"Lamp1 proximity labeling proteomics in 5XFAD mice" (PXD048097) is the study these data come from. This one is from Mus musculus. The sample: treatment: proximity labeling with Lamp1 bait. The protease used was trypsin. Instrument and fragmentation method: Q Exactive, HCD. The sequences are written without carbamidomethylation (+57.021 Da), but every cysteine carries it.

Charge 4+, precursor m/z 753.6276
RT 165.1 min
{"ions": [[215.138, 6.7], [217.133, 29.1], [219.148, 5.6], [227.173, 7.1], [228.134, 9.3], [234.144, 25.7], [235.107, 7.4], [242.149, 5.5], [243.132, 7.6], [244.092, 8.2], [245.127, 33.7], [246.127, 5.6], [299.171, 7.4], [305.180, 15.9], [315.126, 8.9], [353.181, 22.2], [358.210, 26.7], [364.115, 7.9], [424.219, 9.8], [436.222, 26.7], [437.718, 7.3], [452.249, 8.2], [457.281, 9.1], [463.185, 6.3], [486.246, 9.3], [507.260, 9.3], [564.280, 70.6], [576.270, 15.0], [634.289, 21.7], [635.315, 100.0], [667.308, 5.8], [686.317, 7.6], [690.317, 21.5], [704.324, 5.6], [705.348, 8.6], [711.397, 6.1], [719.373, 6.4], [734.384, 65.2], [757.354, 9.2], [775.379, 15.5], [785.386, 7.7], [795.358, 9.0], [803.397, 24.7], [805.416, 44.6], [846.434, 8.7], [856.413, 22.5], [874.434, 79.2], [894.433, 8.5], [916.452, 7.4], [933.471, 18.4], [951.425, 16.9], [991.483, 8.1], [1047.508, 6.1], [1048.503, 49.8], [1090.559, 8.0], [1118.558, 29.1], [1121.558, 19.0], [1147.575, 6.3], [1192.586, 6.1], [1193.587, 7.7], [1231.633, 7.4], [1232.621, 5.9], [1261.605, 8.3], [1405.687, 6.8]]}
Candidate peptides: {"VSM(+15.99)ELGGLAPFIVFDSANVDQAVAGAMASK": "almost certain"}
Formula: C132H211N33O43S2
Monoisotopic mass: 3010.4780 Da
Backbone bonds with an ion: 19 of 29
Protein's organism: Mus musculus
Precursor neutral mass: 3010.481 Da
Stretches of unproven order: V1-E4, P10-F11, V13-A17, S29-K30
Peak identities:
| m/z | ion |
|---|---|
| 215.138 | EL-CO internal |
| 228.134 | LGG internal |
| 234.144 | y2 |
| 242.149 | GLA internal |
| 243.132 | EL internal |
| 244.092 | DQ internal |
| 245.127 | y5-H2O++ |
| 299.171 | QAV internal |
| 305.180 | y3 |
| 315.126 | DQA internal |
| 358.210 | PFI internal |
| 364.115 | SM(+15.99)E internal |
| 436.222 | y4 |
| 457.281 | PFIV internal |
| 463.185 | b4 |
| 507.260 | y5 |
| 564.280 | y6 |
| 576.270 | b5 |
| 635.315 | y7 |
| 690.317 | b7 |
| 719.373 | PFIVFD internal |
| 734.384 | y8 |
| 785.386 | b8-H2O |
| 803.397 | b8 |
| 805.416 | y9 |
| 846.434 | a9 |
| 856.413 | b9-H2O |
| 874.434 | b9 |
| 916.452 | y10-NH3 |
| 933.471 | y10 |
| 1048.503 | y11 |
| 1090.559 | a11 |
| 1118.558 | b11 |
| 1147.575 | y12 |
| 1231.633 | b12 |
| 1261.605 | y13 |